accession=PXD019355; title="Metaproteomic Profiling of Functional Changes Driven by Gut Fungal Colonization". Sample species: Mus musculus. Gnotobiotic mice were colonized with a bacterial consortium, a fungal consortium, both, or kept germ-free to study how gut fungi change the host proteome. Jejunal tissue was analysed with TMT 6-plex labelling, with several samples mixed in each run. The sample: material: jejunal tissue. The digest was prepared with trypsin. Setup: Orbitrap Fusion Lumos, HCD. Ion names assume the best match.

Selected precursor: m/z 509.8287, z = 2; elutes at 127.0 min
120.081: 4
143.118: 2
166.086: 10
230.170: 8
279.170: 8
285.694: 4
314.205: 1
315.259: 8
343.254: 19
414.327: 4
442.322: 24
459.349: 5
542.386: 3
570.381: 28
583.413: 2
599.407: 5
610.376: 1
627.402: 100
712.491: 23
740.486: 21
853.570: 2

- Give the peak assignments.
  immonium F	120.081
y1	166.086
tag ion	230.170
y2	279.170
a1	315.259
b1	343.254
a2	414.327
b2	442.322
a3	542.386
b3	570.381
a4	599.407
b4-17	610.376
b4	627.402
a5	712.491
b5	740.486
b6	853.570

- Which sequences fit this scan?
  (tmt)-LVQGILF (99%)

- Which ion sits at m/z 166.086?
  What appears at m/z 166.086 is y1, namely the last residue (F), charge 1+.

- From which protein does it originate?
  Long-chain-fatty-acid--CoA ligase 5 (Acsl5, Q8JZR0), residues 314 to 320; number of other genes with the same peptide: 1.

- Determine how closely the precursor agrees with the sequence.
  Error +0.3 ppm vs. calculated m/z 509.8286.

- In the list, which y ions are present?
  y1 and y2.